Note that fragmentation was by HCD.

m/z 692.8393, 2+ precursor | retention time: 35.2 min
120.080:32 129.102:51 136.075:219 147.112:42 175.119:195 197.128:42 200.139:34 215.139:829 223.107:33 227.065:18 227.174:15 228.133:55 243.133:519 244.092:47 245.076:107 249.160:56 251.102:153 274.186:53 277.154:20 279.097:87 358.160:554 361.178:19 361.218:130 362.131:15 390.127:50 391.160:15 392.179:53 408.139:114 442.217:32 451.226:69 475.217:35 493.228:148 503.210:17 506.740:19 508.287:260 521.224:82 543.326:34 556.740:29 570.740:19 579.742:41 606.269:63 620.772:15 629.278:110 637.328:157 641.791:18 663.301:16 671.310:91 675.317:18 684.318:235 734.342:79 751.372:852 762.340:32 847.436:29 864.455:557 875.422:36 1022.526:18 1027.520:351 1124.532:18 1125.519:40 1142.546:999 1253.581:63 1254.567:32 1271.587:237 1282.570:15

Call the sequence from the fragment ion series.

A neutral mass of 1383.664 Da follows from the precursor at m/z 692.8393 with charge 2+.

y ladder from the C-terminus, baseline water + proton = 19.018:
y1 175.119: +156.101 = R
y2 274.186: +99.067 = V
y3 361.218: +87.032 = S
y4 508.287: +147.069 = F
y5 637.328: +129.041 = E
y6 751.372: +114.044 = N
y7 864.455: +113.083 = L/I
y8 1027.520: +163.065 = Y
y9 1142.546: +115.026 = D
y10 1271.587: +129.041 = E
Beyond the last y ion, up to the whole peptide (MH+): 113.08 = L/I

b series, reading in from the N-terminus, initial value a proton (1.007):
b2 243.133: +242.126 = a gap that may be E + L/I, or K + N (this step gives no order)
b3 358.160: +115.027 = D
b4 521.224: +163.064 = Y

Sequence matched: IEDYINEFSVR (theoretical mass 1383.667 Da). Telling L from I takes more than these masses.

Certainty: 99%
Ion assignments: 1142.55 y9+; 751.37 y6+; 215.14 a2+; 864.46 y7+; 358.16 b3+; 243.13 b2+; 1027.52 y8+; 508.29 y4+; 1271.59 y10+; 136.08 immonium Y; 175.12 y1+; 637.33 y5+; 251.10 int. DY-CO; 493.23 a4+; 361.22 y3+; 408.14 int. EDY; 245.08 int. ED; 279.10 int. DY; 521.22 b4+; 734.34 y6-NH3+; 1253.58 y10-H2O+; 249.16 int. YI-CO; 228.13 int. IN; 392.18 int. DYI; 274.19 y2+; 390.13 int. EDY-H2O; 244.09 int. NE; 1125.52 y9-NH3+; 200.14 int. IN-CO; 1254.57 y10-NH3+; 120.08 immonium F; 847.44 y7-NH3+; 277.15 int. YI; 1124.53 y9-H2O+; 227.07 int. ED-H2O; 503.21 b4-H2O+; 391.16 int. NEF